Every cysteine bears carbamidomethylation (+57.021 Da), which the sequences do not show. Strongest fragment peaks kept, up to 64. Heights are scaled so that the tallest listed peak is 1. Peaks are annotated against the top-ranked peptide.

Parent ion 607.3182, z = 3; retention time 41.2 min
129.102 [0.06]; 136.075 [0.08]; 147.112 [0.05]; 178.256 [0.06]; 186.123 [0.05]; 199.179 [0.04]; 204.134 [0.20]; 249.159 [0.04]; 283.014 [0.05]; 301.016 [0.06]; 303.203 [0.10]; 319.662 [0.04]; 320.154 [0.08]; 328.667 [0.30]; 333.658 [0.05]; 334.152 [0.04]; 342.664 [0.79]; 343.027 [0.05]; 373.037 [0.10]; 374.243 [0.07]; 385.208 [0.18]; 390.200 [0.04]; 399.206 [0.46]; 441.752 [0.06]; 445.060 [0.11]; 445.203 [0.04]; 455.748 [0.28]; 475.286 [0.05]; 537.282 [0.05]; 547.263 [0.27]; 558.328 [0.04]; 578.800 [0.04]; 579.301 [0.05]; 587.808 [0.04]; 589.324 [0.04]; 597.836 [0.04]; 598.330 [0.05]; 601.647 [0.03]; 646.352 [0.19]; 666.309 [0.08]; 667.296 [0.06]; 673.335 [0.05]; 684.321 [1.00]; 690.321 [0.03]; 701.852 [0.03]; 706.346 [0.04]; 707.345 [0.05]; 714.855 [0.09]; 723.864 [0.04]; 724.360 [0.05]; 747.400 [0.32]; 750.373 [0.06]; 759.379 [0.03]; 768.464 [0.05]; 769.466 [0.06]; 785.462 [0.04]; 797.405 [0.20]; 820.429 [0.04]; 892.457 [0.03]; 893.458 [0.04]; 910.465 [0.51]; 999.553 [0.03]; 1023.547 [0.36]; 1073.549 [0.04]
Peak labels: 147.112 y1 +K, 204.134 y2 +G, 303.203 y3 +V, 374.243 y4 +A, 475.286 y5 +T, 589.324 y6 +N, 646.352 y7 +G, 747.400 y8 +T, 910.465 y9 +Y, 1023.547 y10 +L, 547.263 b4, 684.321 b5 +H, 342.664 b5^2, 797.405 b6 +I, 399.206 b6^2, 455.748 b7^2 +L, 1073.549 b8 +Y, 537.282 b8^2, 587.808 b9^2 +T, 673.335 b11^2 +GN, 723.864 b12^2 +T, 759.379 b13^2 +A, 129.102 y1-H2O, 186.123 y2-H2O, 892.457 y9-H2O, 666.309 b5-H2O, 667.296 b5-NH3, 333.658 b5-H2O^2, 334.152 b5-NH3^2, 390.200 b6-H2O^2, 893.458 b7-NH3, 578.800 b9-H2O^2, 714.855 b12-H2O^2, 750.373 b13-H2O^2, 601.647 precursor-NH3^3, 136.075 imm(Y), 579.301 b9-H2O^2 M+1, 724.360 b12^2 M+1
Candidate: QRFDHILYTGNTAVGK
ID confidence: 0.99
Molecular formula: C81H126N24O24; Theoretical neutral mass: 1818.9377 Da; Mass error: -2.7 ppm; Precursor neutral mass: 1818.933 Da

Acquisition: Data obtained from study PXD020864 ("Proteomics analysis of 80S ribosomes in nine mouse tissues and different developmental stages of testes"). Sample: Mus musculus. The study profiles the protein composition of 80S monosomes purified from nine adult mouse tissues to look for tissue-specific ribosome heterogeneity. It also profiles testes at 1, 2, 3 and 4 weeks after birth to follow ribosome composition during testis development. Enzyme used for proteolysis: trypsin. Peptides were fragmented with HCD and the spectra were recorded on Orbitrap Fusion Lumos.